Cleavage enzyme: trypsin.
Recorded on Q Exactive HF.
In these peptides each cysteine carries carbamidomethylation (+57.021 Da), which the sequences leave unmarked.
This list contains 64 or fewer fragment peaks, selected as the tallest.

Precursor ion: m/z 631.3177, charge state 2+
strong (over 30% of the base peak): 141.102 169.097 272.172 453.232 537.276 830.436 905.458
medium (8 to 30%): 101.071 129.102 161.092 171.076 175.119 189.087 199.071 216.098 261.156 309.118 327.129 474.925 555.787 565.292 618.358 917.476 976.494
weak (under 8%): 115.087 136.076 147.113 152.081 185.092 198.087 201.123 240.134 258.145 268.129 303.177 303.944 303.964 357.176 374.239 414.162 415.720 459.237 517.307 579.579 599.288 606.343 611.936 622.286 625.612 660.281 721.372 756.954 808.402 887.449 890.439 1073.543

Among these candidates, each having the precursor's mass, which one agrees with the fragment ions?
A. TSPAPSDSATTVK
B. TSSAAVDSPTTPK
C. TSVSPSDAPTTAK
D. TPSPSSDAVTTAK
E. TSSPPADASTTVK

Best fit: A
The number of matched b and y ions is 11 for A, 4 for B, 6 for C, 2 for D and 6 for E.

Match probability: 0.99
Annotated peaks: y1 at 147.11; y6 at 606.34; y7 at 721.37; y8 at 808.40; y9 at 905.46; y9^2 at 453.23; y10 at 976.49; y11 at 1073.54; y11^2 at 537.28; b2 at 189.09; b4 at 357.18; y1-18 at 129.10; y9-18 at 887.45; b2-18 at 171.08; b3-18 at 268.13; a2 at 161.09; a3 at 258.15